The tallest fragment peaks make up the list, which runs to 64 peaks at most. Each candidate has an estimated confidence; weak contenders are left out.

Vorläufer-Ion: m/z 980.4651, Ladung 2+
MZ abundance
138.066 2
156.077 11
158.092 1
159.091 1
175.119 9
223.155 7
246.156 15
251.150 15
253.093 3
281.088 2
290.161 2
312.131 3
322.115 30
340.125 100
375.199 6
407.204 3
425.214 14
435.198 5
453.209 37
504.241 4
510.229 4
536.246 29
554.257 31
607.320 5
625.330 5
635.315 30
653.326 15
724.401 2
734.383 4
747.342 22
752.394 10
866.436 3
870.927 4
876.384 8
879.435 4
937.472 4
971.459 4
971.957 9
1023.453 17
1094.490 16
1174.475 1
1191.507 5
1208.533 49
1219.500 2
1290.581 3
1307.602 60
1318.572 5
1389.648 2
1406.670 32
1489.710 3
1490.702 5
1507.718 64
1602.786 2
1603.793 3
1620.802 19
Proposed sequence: SDHLTVVNAFEGWEEAR (confidence 99%)
PTMs: none; Formula: C86H126N24O29; Calculated monoisotopic mass: 1958.9123 Da; Precursor mass error: +1.7 ppm; Source protein: ATP-dependent DNA/RNA helicase DHX36 (DHX36, Q9H2U1); Location: 754-770; Taxon: Homo sapiens; Measured neutral mass: 1958.916 Da
Peak assignments: y1 (175.119), y2 (246.156), y3 (375.199), y4 (504.241), y6 (747.342), y7 (876.384), y8 (1023.453), y9 (1094.490), y10 (1208.533), y11 (1307.602), y12 (1406.670), y13 (1507.718), y14 (1620.802), y15^2 (879.435), b3 (340.125), b4 (453.209), b5 (554.257), b6 (653.326), b7 (752.394), b8 (866.436), b9 (937.472), y1-NH3 (158.092), y10-NH3 (1191.507), y11-NH3 (1290.581), y12-NH3 (1389.648), y13-H2O (1489.710), y13-NH3 (1490.702), y14-H2O (1602.786), y15-NH3^2 (870.927), b3-H2O (322.115), b4-H2O (435.198), b5-H2O (536.246), b6-H2O (635.315), b7-H2O (734.383), a3 (312.131), a4 (425.214), a6 (625.330), a7 (724.401), precursor-H2O^2 (971.459), precursor-NH3^2 (971.957), int(HL-CO) (223.155), int(HL) (251.150), int(DH) (253.093), immonium W (159.091), y14-H2O iso1 (1603.793)

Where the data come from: This one is from Homo sapiens. Recorded for this sample: strain: MDA-MB-231; material: cell lysate; extract: RNA pull-down with biotinylated antisense probe, on-bead tryptic digest. Proteins were digested with trypsin. Which instrument and fragmentation? Orbitrap Exploris 480 and HCD.